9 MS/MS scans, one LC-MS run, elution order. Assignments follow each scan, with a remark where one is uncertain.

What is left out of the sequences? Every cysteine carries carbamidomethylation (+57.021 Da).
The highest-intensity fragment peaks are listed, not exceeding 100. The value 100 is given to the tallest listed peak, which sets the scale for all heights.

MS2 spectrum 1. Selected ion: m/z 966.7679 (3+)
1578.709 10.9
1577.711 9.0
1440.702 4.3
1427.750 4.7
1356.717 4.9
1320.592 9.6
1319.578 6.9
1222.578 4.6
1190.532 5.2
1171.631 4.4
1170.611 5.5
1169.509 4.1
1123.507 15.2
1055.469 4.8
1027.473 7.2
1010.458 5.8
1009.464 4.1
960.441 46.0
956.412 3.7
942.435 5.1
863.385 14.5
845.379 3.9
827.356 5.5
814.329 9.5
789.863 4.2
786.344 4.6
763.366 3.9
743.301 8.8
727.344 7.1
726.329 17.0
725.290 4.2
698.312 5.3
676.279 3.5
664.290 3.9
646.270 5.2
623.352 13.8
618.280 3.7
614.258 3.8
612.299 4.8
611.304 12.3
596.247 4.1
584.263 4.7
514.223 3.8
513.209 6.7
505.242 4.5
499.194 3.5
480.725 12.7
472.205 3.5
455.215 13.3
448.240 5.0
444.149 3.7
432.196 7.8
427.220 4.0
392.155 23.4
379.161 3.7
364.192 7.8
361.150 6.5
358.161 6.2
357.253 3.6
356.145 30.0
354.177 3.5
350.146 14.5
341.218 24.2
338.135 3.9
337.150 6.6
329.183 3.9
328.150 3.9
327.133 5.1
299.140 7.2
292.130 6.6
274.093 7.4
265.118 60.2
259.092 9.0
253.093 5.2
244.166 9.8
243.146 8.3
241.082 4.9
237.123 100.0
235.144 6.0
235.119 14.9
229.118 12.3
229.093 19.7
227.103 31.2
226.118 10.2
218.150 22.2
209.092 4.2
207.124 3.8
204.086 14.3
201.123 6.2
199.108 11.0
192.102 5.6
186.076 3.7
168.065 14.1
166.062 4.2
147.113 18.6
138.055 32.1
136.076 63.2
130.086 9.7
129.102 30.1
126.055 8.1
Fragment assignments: y1 = 147.113; y2 = 218.150; y4 = 448.240; y5 = 611.304; y6 = 726.329; y7 = 863.385; y7++ = 432.196; y8 = 960.441; y8++ = 480.725; y9 = 1123.507; y10 = 1222.578; y13 = 1577.711; b2 = 265.118; b8 = 1027.473; b9 = 1190.532; b10 = 1319.578; y1-H2O = 129.102; y1-NH3 = 130.086; y2-NH3 = 201.123; y3-H2O = 329.183; y7-H2O = 845.379; y8-H2O = 942.435; b8-H2O = 1009.464; a2 = 237.123; int(EP-CO) = 199.108; int(PH-CO) = 207.124; int(EP-H2O) = 209.092; int(EP) = 227.103; int(VE) = 229.118; int(PH) = 235.119; int(EE-H2O) = 241.082; int(NK) = 243.146; int(HD) = 253.093; int(EE) = 259.092; int(YY-CO) = 299.140; int(YY) = 327.133; int(EPE-H2O) = 338.135; int(PHD) = 350.146; int(EPE) = 356.145; int(VEE) = 358.161; int(PEEV) = 455.215; int(VEEN) = 472.205; int(YPHD) = 513.209; int(PHDYT) = 614.258; int(PEEVY) = 618.280; int(PHDYTE) = 743.301; imm Y = 136.076; b10 13C = 1320.592; y13 13C = 1578.709
Proposed peptide: TYVEENKYYEPEEVYPHDYTEAK picked at isotope +2
How sure: 99%
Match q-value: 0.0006
Species: Treponema denticola

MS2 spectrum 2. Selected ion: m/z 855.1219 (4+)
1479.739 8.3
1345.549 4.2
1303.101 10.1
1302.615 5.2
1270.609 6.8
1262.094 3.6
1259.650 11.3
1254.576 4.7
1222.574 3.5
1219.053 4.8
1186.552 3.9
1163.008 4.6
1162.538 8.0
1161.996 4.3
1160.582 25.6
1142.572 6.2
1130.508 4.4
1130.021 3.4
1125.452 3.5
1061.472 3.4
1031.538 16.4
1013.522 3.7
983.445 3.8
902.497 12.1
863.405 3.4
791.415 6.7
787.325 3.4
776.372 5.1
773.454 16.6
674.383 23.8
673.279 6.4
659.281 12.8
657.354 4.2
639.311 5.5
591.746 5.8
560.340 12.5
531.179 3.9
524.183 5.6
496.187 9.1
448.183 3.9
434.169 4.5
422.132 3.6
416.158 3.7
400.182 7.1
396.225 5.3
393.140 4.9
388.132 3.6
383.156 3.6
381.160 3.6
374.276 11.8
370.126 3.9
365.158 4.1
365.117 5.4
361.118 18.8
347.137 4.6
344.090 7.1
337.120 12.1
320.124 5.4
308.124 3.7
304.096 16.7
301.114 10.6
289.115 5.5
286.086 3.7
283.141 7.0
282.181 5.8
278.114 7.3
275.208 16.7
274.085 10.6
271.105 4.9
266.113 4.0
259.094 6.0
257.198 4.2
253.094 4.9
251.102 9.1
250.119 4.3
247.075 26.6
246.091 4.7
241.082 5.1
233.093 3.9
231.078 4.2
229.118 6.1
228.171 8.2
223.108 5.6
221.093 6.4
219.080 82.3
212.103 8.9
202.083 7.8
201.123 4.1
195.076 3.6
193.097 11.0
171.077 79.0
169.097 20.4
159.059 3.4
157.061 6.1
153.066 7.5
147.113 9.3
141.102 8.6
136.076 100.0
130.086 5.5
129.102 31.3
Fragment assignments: y1 = 147.113; y2 = 275.208; y3 = 374.276; y5 = 560.340; y6 = 674.383; y7 = 773.454; y8 = 902.497; y9 = 1031.538; y10 = 1160.582; y11 = 1259.650; y13 = 1479.739; y17++ = 983.445; y21++ = 1219.053; y22++ = 1254.576; y23++ = 1303.101; b2 = 247.075; b3 = 304.096; b4 = 361.118; b5 = 524.183; y1-H2O = 129.102; y1-NH3 = 130.086; y2-H2O = 257.198; y6-NH3 = 657.354; y9-H2O = 1013.522; y10-H2O = 1142.572; b3-H2O = 286.086; a2 = 219.080; a5 = 496.187; int(PA-CO) = 141.102; int(PA) = 169.097; int(GY-CO) = 193.097; int(IN[Deamidated]-CO) = 201.123; int(SN) = 202.083; int(NP) = 212.103; int(GY) = 221.093; int(YS-CO) = 223.108; int(VK) = 228.171; int(IN[Deamidated]) = 229.118; int(YS-H2O) = 233.093; int(EE-H2O) = 241.082; int(MGG) = 246.091; int(YS) = 251.102; int(DH) = 253.094; int(EE) = 259.094; int(SSN-H2O) = 271.105; int(GGY) = 278.114; int(PAI) = 282.181; int(NPA) = 283.141; int(SSN) = 289.115; int(NGE) = 301.114; int(GYS) = 308.124; int(EEE-H2O) = 370.126; int(EEE) = 388.132; int(NPAI) = 396.225; int(EVNG) = 400.182; imm Y = 136.076
Proposed peptide: DMGGYSSNPAIN[Deamidated]QDHSM[Oxidation]DGYVEEEVNGEVKK picked at isotope +1
How sure: 45%
Lower-ranked matches: DMGGYSSNPAINQDHSM[Oxidation]DGYVEEEVNGEVKK picked at isotope +2 (20%); DMGGYSSN[Deamidated]PAINQDHSM[Oxidation]DGYVEEEVNGEVKK picked at isotope +1 (10%); DMGGYSSNPAINQ[Deamidated]DHSM[Oxidation]DGYVEEEVNGEVKK picked at isotope +1 (10%); anything else (15%)
The extra dalton could be deamidation or an isotope peak.
Species: Treponema denticola

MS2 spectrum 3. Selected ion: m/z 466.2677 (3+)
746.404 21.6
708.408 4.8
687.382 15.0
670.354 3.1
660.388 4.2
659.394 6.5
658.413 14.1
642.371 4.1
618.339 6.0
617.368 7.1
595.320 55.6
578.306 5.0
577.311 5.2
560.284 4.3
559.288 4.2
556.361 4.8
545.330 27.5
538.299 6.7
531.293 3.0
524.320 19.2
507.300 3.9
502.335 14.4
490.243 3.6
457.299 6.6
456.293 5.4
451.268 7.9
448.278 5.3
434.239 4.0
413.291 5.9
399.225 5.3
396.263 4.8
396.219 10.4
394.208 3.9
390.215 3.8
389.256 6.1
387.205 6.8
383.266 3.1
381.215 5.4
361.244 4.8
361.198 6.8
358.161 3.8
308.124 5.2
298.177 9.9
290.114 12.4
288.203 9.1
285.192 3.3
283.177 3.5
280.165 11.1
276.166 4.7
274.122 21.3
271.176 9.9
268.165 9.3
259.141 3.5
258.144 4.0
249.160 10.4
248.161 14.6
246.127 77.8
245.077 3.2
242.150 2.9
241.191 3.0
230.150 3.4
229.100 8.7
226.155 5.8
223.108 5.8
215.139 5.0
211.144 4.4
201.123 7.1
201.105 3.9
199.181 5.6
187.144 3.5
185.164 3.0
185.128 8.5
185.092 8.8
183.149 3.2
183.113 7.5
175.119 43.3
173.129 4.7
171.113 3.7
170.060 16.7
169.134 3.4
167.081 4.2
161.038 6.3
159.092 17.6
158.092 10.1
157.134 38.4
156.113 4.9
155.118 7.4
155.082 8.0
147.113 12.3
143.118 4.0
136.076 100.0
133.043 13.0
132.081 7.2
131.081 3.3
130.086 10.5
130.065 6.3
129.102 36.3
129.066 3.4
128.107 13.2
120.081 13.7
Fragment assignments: y1 = 175.119; y2 = 288.203; y3 = 451.268; y4 = 538.299; y5 = 595.320; y6 = 708.408; b2 = 226.155; b3 = 283.177; b4 = 396.263; b5 = 524.320; b6 = 687.382; y1-NH3 = 158.092; y2-NH3 = 271.176; y3-NH3 = 434.239; y5-H2O = 577.311; b6-NH3 = 670.354; int(IGS) = 258.144; int(PGL) = 268.165; int(GSY-H2O) = 290.114; int(GSY) = 308.124; int(PGLQY) = 559.288; imm Y = 136.076
Proposed peptide: KPGLQYIGSYIR picked at isotope +2
How sure: 99%
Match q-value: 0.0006
Species: Treponema denticola

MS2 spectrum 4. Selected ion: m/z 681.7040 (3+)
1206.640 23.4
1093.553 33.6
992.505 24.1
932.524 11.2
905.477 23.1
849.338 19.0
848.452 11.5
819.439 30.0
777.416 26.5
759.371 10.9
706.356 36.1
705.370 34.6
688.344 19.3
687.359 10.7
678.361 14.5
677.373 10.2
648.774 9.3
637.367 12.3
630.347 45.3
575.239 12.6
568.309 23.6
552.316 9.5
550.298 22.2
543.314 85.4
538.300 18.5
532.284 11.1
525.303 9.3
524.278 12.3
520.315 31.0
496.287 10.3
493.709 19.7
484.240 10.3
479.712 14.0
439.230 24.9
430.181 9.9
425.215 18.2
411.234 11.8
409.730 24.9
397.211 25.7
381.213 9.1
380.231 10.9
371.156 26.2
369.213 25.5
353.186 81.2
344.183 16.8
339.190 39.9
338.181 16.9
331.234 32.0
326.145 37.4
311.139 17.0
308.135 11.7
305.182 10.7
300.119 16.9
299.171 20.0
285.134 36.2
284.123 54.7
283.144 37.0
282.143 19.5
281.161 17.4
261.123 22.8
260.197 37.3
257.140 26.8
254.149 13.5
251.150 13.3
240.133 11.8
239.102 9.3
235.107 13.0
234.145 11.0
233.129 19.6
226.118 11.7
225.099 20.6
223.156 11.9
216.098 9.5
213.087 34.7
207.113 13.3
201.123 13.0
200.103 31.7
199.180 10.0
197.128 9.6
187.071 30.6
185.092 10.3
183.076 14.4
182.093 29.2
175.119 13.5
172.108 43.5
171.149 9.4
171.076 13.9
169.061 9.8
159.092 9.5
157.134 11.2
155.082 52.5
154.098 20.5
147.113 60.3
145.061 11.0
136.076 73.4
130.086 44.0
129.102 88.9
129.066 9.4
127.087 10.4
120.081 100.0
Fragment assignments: y1 = 147.113; y2 = 260.197; y3 = 331.234; y5 = 543.314; y6 = 630.347; y7 = 777.416; y8 = 848.452; y9 = 905.477; y10 = 992.505; y11 = 1093.553; y12 = 1206.640; b2 = 200.103; b3 = 299.171; y1-H2O = 129.102; y1-NH3 = 130.086; y5-H2O = 525.303; b2-H2O = 182.093; b2-NH3 = 183.076; b3-H2O = 281.161; b3-NH3 = 282.143; b4-H2O = 380.231; b4-NH3 = 381.213; b6-H2O = 568.309; b7-H2O = 705.370; b7-NH3 = 706.356; b7-H2O++ = 353.186; b8-NH3 = 819.439; b8-H2O++ = 409.730; b9-NH3 = 932.524; a2 = 172.108; int(GA) = 129.066; int(SG) = 145.061; int(SP) = 185.092; int(DA) = 187.071; int(VT) = 201.123; int(FS-CO) = 207.113; int(PD) = 213.087; int(SGA) = 216.098; int(HI-CO) = 223.156; int(SH) = 225.099; int(FS) = 235.107; int(HI) = 251.150; int(PDA) = 284.123; int(SPD) = 300.119; int(TSH-H2O) = 308.135; int(TSH) = 326.145; int(SHI) = 338.181; int(SPDA) = 371.156; int(PDAI) = 397.211; int(VTSH) = 425.215; int(TSHI) = 439.230; imm F = 120.081
Proposed peptide: QAVVTSHIITSGAFSPDAIK picked at isotope +1
How sure: 99%
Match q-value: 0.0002
Species: Treponema denticola

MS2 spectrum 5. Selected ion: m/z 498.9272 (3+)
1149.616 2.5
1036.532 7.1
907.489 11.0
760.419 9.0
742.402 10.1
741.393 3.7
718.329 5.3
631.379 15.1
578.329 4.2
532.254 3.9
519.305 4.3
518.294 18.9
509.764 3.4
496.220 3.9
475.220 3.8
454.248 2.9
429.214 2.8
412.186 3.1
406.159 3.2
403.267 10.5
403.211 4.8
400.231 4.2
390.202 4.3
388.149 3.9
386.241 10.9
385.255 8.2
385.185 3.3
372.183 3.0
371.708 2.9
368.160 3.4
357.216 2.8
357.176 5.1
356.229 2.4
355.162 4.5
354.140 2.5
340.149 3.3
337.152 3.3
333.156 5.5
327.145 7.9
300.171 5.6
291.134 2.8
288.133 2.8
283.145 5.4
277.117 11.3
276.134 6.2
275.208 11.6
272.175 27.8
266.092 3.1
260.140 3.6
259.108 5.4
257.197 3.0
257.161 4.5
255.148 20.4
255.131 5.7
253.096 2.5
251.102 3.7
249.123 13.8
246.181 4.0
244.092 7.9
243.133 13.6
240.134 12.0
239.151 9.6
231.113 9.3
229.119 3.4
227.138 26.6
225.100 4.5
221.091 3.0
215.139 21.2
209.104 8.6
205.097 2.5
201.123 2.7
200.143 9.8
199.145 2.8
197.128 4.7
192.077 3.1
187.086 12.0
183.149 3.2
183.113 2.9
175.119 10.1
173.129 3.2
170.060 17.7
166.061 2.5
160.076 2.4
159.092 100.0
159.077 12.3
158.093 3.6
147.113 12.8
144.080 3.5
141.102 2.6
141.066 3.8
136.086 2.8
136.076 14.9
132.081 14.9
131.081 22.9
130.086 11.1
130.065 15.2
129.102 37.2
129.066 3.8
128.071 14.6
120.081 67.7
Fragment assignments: y1 = 147.113; y2 = 275.208; y3 = 403.267; y4 = 518.294; y5 = 631.379; y6 = 760.419; y7 = 907.489; y7++ = 454.248; y8 = 1036.532; y9 = 1149.616; b2 = 159.077; y1-H2O = 129.102; y1-NH3 = 130.086; y2-H2O = 257.197; y3-H2O = 385.255; y3-NH3 = 386.241; y6-H2O++ = 371.708; y8-H2O++ = 509.764; b2-H2O = 141.066; b3-H2O = 327.145; a2 = 131.081; int(IDQ) = 357.176; int(EFE-H2O) = 388.149; int(LEF) = 390.202; int(EFE) = 406.159; int(WLE) = 429.214; imm F = 120.081; imm W = 159.092
Proposed peptide: GTWLEFEIDQKK picked at isotope +1
How sure: 99%
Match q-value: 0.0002
Species: Treponema denticola

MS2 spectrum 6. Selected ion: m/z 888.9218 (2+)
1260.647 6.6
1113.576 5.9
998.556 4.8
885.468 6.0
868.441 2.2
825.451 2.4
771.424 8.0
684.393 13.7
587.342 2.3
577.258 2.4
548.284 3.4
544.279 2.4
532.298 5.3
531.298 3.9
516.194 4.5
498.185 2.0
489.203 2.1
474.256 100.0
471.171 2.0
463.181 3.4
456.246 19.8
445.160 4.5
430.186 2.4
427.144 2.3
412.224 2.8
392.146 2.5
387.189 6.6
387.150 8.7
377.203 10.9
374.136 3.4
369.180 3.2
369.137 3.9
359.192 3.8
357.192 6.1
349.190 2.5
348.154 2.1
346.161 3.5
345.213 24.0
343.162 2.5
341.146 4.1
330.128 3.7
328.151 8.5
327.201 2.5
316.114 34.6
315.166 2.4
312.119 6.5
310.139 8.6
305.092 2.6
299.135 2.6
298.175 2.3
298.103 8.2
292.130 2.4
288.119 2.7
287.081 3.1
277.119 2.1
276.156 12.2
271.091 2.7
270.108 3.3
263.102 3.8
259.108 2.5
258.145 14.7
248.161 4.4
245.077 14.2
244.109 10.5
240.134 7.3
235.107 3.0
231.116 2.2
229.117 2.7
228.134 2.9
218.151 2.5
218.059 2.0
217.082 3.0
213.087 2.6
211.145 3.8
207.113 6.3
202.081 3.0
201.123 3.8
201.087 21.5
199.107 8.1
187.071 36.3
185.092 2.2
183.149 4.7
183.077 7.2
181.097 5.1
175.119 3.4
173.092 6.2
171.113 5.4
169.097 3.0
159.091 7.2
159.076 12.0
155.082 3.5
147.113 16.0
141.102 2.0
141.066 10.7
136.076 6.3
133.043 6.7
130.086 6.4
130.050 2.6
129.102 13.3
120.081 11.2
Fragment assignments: y1 = 147.113; y2 = 276.156; y3 = 377.203; y4 = 474.256; y5 = 587.342; y6 = 684.393; y7 = 771.424; y8 = 885.468; y9 = 998.556; y10 = 1113.576; y11 = 1260.647; b2 = 187.071; b3 = 316.114; b4 = 387.150; b5 = 516.194; y1-H2O = 129.102; y1-NH3 = 130.086; y2-H2O = 258.145; y3-H2O = 359.192; y4-H2O = 456.246; y8-NH3 = 868.441; y10-H2O++ = 548.284; b3-H2O = 298.103; b4-H2O = 369.137; b5-H2O = 498.185; a2 = 159.076; a3 = 288.119; int(PT-CO) = 171.113; int(EA-CO) = 173.092; int(PT-H2O) = 181.097; int(EA-H2O) = 183.077; int(PI-CO) = 183.149; int(SP) = 185.092; int(PT) = 199.107; int(EA) = 201.087; int(DL-CO) = 201.123; int(NS) = 202.081; int(PI) = 211.145; int(DE-CO) = 217.082; int(LN) = 228.134; int(DL) = 229.117; int(FD-CO) = 235.107; int(DE) = 245.077; int(EF-H2O) = 259.108; int(FD) = 263.102; int(EF) = 277.119; int(SPI) = 298.175; int(NSP) = 299.135; int(PTE-H2O) = 310.139; int(EAE-H2O) = 312.119; int(LNS) = 315.166; int(PTE) = 328.151; int(EAE) = 330.128; int(DLN) = 343.162; int(AEF) = 348.154; int(EFD-H2O) = 374.136; int(EFD) = 392.146; int(DEAE) = 445.160; int(AEFD) = 463.181; imm F = 120.081
Proposed peptide: ADEAEFDLNSPIPTEK picked at isotope +1
How sure: 99%
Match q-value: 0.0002
Species: Treponema denticola

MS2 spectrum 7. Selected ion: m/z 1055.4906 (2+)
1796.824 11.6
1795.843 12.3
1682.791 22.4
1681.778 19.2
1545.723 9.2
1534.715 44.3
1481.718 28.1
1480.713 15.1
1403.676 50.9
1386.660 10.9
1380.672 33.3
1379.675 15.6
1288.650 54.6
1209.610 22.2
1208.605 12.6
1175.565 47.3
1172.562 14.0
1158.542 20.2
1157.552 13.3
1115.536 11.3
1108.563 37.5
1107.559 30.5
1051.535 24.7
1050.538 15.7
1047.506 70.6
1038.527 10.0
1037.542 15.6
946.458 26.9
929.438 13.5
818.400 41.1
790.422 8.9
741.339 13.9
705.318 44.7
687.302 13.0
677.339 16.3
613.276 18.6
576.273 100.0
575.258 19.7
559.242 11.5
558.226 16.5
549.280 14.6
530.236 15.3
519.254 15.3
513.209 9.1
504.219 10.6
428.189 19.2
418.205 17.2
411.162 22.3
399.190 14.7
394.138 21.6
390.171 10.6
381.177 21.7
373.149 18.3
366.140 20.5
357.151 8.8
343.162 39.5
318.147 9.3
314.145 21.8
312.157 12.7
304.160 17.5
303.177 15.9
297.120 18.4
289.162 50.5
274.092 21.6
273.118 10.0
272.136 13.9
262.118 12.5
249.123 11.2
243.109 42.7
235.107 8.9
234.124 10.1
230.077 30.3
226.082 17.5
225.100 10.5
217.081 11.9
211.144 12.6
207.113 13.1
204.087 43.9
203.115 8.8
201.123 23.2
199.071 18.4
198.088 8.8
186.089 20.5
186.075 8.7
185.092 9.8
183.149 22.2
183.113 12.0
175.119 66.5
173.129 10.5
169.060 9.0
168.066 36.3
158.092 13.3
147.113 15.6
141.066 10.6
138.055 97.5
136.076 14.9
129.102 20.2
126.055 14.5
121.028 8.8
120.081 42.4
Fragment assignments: y1 = 175.119; y2 = 289.162; y3 = 418.205; y4 = 519.254; y5 = 576.273; y6 = 705.318; y7 = 818.400; y8 = 946.458; y9 = 1047.506; y10 = 1175.565; y11 = 1288.650; y12 = 1403.676; y13 = 1534.715; y14 = 1681.778; y15 = 1795.843; b2 = 186.089; b3 = 314.145; b4 = 428.189; b5 = 575.258; y2-NH3 = 272.136; y5-NH3 = 559.242; y6-H2O = 687.302; y8-NH3 = 929.438; y10-H2O = 1157.552; y10-NH3 = 1158.542; b2-NH3 = 169.060; b3-NH3 = 297.120; b4-NH3 = 411.162; b5-NH3 = 558.226; a2 = 158.092; int(NF-CO) = 234.124; int(NQ) = 243.109; int(NF) = 262.118; int(NQN) = 357.151; int(NQNF) = 504.219; imm F = 120.081; y14 13C = 1682.791
Proposed peptide: ANQNFMDLQTQLEGTENR picked at isotope +1
How sure: 99%
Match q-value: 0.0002
Species: Treponema denticola

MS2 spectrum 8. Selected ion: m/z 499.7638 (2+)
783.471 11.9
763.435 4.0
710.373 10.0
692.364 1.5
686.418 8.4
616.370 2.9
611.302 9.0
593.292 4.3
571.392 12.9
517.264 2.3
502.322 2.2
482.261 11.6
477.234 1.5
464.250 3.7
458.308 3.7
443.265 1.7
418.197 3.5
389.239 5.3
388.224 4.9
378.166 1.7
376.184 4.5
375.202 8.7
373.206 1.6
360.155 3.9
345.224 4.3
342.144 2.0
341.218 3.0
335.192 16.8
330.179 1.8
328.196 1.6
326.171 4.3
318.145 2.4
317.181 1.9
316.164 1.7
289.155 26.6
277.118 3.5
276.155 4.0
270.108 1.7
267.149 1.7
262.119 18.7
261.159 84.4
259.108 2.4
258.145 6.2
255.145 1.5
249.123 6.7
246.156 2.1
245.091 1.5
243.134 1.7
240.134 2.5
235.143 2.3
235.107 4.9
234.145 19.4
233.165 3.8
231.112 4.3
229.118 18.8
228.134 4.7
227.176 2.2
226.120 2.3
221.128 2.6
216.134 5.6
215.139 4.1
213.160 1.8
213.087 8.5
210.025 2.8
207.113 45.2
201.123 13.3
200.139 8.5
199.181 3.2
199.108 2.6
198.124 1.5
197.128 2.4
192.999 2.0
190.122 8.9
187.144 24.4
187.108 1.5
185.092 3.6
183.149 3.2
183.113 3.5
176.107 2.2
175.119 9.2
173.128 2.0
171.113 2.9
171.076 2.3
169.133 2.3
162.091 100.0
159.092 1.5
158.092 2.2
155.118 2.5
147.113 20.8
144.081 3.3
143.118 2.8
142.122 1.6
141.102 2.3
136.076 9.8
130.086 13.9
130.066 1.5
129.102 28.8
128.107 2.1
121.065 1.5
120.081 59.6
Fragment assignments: y1 = 147.113; y2 = 234.145; y3 = 335.192; y4 = 482.261; y5 = 611.302; y6 = 710.373; b2 = 289.155; b3 = 388.224; b4 = 517.264; y1-H2O = 129.102; y1-NH3 = 130.086; y2-H2O = 216.134; y3-H2O = 317.181; y4-H2O = 464.250; y5-H2O = 593.292; y6-H2O = 692.364; a2 = 261.159; int(EFT-H2O) = 360.155; int(VEF) = 376.184; int(EFT) = 378.166; int(VEFT) = 477.234; imm F = 120.081; imm Y = 136.076
Proposed peptide: [Delta:H(2)C(2)]-VYVEFTSK
How sure: 90%
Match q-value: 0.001
Species: Treponema denticola

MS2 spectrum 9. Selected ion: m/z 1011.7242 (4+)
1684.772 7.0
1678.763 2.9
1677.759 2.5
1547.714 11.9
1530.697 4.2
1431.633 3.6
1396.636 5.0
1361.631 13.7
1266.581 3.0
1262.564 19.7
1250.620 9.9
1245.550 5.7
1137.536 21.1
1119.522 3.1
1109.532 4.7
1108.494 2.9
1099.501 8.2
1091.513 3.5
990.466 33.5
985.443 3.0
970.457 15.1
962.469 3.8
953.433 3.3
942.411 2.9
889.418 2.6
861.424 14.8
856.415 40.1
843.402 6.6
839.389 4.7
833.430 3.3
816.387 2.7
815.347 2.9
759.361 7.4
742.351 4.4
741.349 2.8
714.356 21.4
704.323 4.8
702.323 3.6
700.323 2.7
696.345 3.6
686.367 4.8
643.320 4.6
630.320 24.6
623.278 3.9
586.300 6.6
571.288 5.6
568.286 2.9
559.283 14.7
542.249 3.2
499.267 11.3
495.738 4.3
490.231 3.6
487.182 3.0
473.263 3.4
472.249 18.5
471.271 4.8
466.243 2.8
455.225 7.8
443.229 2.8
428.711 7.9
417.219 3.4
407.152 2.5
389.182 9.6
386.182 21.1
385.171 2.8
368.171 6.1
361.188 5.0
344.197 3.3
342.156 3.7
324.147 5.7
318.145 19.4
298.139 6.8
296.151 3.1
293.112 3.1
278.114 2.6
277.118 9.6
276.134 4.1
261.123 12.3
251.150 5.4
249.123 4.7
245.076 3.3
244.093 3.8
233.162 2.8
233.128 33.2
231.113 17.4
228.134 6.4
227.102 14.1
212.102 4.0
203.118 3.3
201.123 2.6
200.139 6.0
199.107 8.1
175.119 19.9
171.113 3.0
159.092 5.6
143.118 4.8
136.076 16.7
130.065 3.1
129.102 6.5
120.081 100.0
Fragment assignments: y1 = 175.119; y4 = 472.249; y5 = 559.283; y6 = 630.320; y7 = 759.361; y8 = 856.415; y8++ = 428.711; y9 = 970.457; y10 = 1099.501; y11 = 1262.564; y12 = 1361.631; y13 = 1547.714; y14 = 1684.772; y22++ = 1266.581; y24++ = 1396.636; b2 = 249.123; b3 = 386.182; b4 = 499.267; b5 = 586.300; b6 = 643.320; b7 = 714.356; b8 = 861.424; b9 = 990.466; b9++ = 495.738; b10 = 1137.536; b11 = 1250.620; y4-NH3 = 455.225; y7-H2O = 741.349; y8-NH3 = 839.389; y9-NH3 = 953.433; y11-NH3++ = 623.278; y13-NH3 = 1530.697; b2-H2O = 231.113; b3-H2O = 368.171; b5-H2O = 568.286; b7-H2O = 696.345; b10-H2O = 1119.522; a4 = 471.271; a8 = 833.430; a9 = 962.469; int(PE-CO) = 199.107; int(LS) = 201.123; int(NP) = 212.102; int(PE) = 227.102; int(PY-CO) = 233.128; int(EN) = 244.093; int(DE) = 245.076; int(HL) = 251.150; int(PY) = 261.123; int(FQ) = 276.134; int(FE) = 277.118; int(YE) = 293.112; int(HW-CO) = 296.151; int(PEA) = 298.139; int(PYG) = 318.145; int(HW) = 324.147; int(PEAS) = 385.171; int(PYGA) = 389.182; int(YEN) = 407.152; int(PYGAT) = 490.231; imm F = 120.081; imm Y = 136.076; imm W = 159.092; y7-H2O 13C = 742.351
Proposed peptide: FTHLSGAFEFLPYGATVDEFQHWVYENPEASPAER picked at isotope +2
How sure: 99%
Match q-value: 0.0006
Species: Treponema denticola

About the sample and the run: The sample was taken from Treponema denticola ATCC 35405. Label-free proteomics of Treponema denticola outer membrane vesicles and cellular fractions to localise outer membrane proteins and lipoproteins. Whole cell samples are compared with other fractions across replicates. Protease for the digest: trypsin. Acquired on Q Exactive.